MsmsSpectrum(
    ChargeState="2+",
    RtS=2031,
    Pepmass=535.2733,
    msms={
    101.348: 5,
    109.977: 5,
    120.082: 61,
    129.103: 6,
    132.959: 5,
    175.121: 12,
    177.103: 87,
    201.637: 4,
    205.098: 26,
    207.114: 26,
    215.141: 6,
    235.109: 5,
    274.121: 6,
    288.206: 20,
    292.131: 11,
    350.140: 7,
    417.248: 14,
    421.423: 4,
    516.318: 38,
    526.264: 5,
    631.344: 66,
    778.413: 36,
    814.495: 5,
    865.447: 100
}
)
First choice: GFSFDVEIR
Probability: 99%
Monoisotopic mass: 1068.5240 Da; Bonds covered: 7 of 8; From protein: NAD(P)-dependent iron-only hydrogenase diaphorase component flavoprotein (SAMN02745219_01251, A0A1M6EML6); Residues: 268-276; Termini: one end was not made by the enzyme
Assigned peaks:
120.082 → imm F
175.121 → y1
177.103 → a2
205.098 → b2
207.114 → int FS-CO
235.109 → int FS
274.121 → b3-H2O
288.206 → y2
292.131 → b3
350.140 → int SFD
417.248 → y3
516.318 → y4
526.264 → precursor-H2O^2+
631.344 → y5
778.413 → y6
865.447 → y7

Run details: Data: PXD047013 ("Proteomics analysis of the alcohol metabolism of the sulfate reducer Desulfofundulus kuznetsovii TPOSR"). The sample is from Desulfofundulus sp. TPOSR. Experimental condition: strain: TPOSR (DSM 110707); genome: GCF_011393055.1; material: cells; treatment: methanol (20 mM) as electron donor; time: mid-exponential phase. Protein digestion was performed with trypsin. Acquired on Orbitrap Exploris 480 with HCD.